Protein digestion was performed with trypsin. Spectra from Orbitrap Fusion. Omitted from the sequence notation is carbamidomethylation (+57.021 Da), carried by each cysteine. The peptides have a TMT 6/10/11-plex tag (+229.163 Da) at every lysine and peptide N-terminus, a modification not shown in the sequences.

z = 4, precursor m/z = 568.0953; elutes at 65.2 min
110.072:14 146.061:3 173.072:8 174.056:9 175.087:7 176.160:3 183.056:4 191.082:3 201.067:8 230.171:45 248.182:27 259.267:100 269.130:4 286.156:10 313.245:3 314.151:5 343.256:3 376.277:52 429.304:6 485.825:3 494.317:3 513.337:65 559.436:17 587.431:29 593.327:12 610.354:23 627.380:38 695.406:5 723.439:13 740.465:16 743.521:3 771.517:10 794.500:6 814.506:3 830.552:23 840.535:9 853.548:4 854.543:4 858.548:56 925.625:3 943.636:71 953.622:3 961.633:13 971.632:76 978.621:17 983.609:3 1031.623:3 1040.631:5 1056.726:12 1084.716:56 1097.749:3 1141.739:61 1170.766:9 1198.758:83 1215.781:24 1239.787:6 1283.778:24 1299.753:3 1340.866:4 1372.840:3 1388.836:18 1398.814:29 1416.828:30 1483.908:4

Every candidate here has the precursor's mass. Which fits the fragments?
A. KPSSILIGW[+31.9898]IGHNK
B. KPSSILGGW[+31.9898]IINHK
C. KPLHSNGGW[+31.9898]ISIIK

B = KPSSILGGW[+31.9898]IINHK. For the b and y ions, the match counts are 8 for A, 13 for B and 2 for C.

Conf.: highly likely
Interpreted peaks: imm(H) 110.072, whole tag 230.171, y1 376.277, y2 513.337, a1 559.436, b1 587.431, y3-NH3 610.354, y3 627.380, y4-NH3 723.439, y4 740.465, a3 743.521, b3 771.517, a4 830.552, b4-H2O 840.535, y5 853.548, b4 858.548, a5 943.636, b5-H2O 953.622, b5 971.632, a6 1056.726, b6 1084.716, b7 1141.739, a8 1170.766, b8 1198.758, a9 1388.836, b9-H2O 1398.814, b9 1416.828